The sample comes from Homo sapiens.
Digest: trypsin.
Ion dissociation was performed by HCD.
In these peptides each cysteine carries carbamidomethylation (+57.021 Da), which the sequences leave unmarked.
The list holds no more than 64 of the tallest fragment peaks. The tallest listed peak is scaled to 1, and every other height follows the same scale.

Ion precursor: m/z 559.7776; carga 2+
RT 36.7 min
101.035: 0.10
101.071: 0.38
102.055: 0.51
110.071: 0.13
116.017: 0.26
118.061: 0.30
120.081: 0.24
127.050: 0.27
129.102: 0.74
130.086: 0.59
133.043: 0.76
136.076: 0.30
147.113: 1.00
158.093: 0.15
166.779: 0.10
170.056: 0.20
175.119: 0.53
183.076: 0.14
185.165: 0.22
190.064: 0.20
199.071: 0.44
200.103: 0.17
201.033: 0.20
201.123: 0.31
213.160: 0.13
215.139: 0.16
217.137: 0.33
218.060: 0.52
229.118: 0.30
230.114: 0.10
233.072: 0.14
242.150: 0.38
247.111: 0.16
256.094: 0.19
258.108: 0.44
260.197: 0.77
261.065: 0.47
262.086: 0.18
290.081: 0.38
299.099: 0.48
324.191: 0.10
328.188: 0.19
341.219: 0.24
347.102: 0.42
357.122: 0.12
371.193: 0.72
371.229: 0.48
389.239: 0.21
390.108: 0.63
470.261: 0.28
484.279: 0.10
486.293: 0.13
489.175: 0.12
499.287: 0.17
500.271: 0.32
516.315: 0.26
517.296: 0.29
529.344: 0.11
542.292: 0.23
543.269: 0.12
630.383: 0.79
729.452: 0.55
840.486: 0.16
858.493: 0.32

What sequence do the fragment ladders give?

The precursor at m/z 559.7776 with charge 2+ has a neutral mass of 1117.541 Da.

y ions in order from the C-terminus, measured from water plus a proton (19.018):
y1 147.113: +128.095 = K
y2 260.197: +113.084 = L/I
y3 389.239: +129.042 = E
y4 517.296: +128.057 = Q
y5 630.383: +113.087 = L/I
y6 729.452: +99.069 = V
y7 858.493: +129.041 = E
Step from the last y ion to MH+: 260.05 = an unresolved gap

b ladder (N-terminus first), start = proton (1.007):
b1 101.035: +100.028 = G with the terminal +43.01
b2 261.065: +160.030 = C(+57.02)
b3 390.108: +129.043 = E
b4 489.175: +99.067 = V

[Carbamyl]-GCEVIQEIK matches; calculated mass 1117.544 Da. Note that the steps do not separate L from I.

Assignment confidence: 99%
Assigned peaks: 101.04 (b1), 101.07 (Imm-Q), 102.06 (Imm-E), 129.10 (y1-H2O), 130.09 (y1-NH3), 133.04 (Imm-C(cam)), 147.11 (y1), 233.07 (a2), 260.20 (y2), 261.07 (b2), 341.22 (int(VIQ)), 371.19 (int(IQE)), 371.23 (y3-H2O), 389.24 (y3), 390.11 (b3), 470.26 (int(EVIQ)), 484.28 (int(IQEI)), 489.18 (b4), 499.29 (y4-H2O), 500.27 (y4-NH3), 517.30 (y4), 630.38 (y5), 729.45 (y6), 840.49 (y7-H2O), 858.49 (y7)